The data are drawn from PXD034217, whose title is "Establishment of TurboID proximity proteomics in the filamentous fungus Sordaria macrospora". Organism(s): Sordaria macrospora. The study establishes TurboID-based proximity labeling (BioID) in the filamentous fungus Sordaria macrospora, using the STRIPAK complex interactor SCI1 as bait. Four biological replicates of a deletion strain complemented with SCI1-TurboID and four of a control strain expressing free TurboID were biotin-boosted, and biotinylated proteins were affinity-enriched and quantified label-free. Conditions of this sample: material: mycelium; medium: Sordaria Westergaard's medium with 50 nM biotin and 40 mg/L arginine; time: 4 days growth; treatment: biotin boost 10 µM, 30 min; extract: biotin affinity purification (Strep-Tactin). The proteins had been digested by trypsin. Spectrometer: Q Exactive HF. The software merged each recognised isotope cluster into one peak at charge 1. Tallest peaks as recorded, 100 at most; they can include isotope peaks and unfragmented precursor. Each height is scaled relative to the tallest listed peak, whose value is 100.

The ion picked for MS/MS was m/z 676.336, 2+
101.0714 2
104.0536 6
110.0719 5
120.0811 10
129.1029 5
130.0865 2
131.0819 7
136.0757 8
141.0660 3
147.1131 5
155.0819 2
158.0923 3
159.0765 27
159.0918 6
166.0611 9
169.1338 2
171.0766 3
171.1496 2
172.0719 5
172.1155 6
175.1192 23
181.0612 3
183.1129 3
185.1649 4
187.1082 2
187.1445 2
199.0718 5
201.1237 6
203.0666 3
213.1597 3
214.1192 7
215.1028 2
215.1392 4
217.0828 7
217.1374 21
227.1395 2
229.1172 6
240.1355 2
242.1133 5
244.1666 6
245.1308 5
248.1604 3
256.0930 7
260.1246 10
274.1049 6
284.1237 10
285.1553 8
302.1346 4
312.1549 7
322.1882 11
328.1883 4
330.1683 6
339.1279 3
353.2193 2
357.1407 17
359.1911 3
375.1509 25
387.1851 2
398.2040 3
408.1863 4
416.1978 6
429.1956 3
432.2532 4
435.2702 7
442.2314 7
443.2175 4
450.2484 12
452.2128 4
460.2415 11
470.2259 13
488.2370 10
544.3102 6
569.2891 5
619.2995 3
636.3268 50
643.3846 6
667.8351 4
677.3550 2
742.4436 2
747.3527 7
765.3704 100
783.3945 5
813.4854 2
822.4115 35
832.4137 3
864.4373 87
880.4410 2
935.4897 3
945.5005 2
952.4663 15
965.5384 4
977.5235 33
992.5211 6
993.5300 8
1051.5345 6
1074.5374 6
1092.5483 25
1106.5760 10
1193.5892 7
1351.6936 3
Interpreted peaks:
101.0714  imm. Q
120.0811  imm. F
131.0819  a2
141.0660  b2-H2O
158.0923  y1-NH3
159.0765  b2
159.0918  imm. W
175.1192  y1
185.1649  int(LV-CO)
199.0718  int(TD-H2O)
201.1237  int(DL-CO)
213.1597  int(LV)
217.0828  int(TD)
229.1172  int(DL)
242.1133  b3-H2O
256.0930  int(GTD-H2O)
260.1246  b3
274.1049  int(GTD)
312.1549  int(TDL-H2O)
322.1882  y2
328.1883  int(DLV)
330.1683  int(TDL)
357.1407  b4-H2O
375.1509  b4
387.1851  int(GTDL)
450.2484  y3
460.2415  a5
470.2259  b5-H2O
488.2370  b5
569.2891  b6-H2O
619.2995  y4-NH3
636.3268  y4
747.3527  y5-H2O
765.3704  y5
864.4373  y6
977.5235  y7
1074.5374  y8-H2O
1092.5483  y8
1193.5892  y9
Top candidate: TGTDLVEWQFR
Certainty: 0.99
Other possibilities: n/a
Chemical formula: C61H90N16O19; Matched intensity: 64%; Bond coverage: 9 of 10; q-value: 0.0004; Peptide ends: one end was not made by the enzyme; Residues whose order the peaks leave open: T1-G2